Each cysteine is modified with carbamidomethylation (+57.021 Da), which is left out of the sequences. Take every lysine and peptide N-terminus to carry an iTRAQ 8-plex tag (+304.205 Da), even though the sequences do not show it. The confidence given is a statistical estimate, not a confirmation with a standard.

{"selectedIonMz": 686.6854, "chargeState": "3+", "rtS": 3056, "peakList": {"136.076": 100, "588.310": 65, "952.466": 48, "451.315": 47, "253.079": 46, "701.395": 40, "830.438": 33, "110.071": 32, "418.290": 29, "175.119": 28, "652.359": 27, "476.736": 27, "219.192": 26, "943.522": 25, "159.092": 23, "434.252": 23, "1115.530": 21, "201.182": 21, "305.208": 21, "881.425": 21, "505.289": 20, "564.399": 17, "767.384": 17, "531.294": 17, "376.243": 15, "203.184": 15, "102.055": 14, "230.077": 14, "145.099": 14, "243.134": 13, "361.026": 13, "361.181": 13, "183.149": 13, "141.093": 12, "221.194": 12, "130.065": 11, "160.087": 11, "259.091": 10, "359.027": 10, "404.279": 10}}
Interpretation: EAFN[+0.9840]NAYLELGGLGER
Probability: 95%
Modified residues: deamidation on N4
Molecular formula: C84[13C]7H140N23[15N]O30
Theoretical neutral mass: 2057.0372 Da
Precursor mass error: -1.4 ppm
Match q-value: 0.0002
Order not fixed by the main ion series: G12-L13, G14-E15
Labelled peaks:
y1: 175.119
y3: 361.181
y5: 531.294
y6: 588.310
y7: 701.395
y8: 830.438
y9: 943.522
b1: 434.252
b2: 505.289
b3: 652.359
b4: 767.384
b5: 881.425
b6: 952.466
b7: 1115.530
internal N[+0.9840]N: 230.077
internal LE: 243.134
imm E: 102.055
imm Y: 136.076

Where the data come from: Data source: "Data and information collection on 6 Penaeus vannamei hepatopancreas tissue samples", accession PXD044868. The sample material stems from Penaeus vannamei. Digestion enzyme: trypsin. Spectra from Q Exactive HF.